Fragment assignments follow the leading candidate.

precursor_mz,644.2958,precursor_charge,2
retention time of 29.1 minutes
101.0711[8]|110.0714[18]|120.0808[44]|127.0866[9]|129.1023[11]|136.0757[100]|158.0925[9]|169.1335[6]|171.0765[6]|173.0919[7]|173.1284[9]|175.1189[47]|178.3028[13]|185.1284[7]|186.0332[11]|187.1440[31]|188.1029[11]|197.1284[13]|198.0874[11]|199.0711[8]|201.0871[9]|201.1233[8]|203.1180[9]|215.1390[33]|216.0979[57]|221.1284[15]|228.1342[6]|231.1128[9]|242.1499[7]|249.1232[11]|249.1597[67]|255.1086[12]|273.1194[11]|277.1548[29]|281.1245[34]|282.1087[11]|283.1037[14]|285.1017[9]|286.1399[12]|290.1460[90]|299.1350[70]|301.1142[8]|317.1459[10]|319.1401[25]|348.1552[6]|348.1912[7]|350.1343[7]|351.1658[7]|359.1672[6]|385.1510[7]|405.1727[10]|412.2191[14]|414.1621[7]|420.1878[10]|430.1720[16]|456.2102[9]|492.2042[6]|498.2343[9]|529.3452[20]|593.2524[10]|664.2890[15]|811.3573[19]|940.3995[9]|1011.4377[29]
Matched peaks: 175.1189 [y1 +R], 290.1460 [y2 +D], 405.1727 [y3 +N(deam)], 492.2042 [y4 +S], 593.2524 [y5 +T], 664.2890 [y6 +A], 811.3573 [y7 +F], 940.3995 [y8 +E], 1011.4377 [y9 +A], 277.1548 [b2 +YL], 348.1912 [b3 +A], 158.0925 [y1-NH3], 273.1194 [y2-NH3], 249.1597 [a2], 173.0919 [int. AT], 185.1284 [int. LA], 201.0871 [int. AE], 348.1552 [int. AEF], 120.0808 [F immonium], 136.0757 [Y immonium]
First choice: YLAEFATSN(deam)DR, probability 0.99
Mass error: -0.7 ppm; Intensity explained: 46%; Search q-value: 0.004; Species: Scylla paramamosain; Neutral mass: 1286.577 Da; Residues the ladder does not order: Y1-L2

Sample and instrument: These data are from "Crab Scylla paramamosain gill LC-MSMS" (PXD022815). organism=Scylla paramamosain. enzyme=trypsin. Setup: Orbitrap Fusion Lumos, HCD.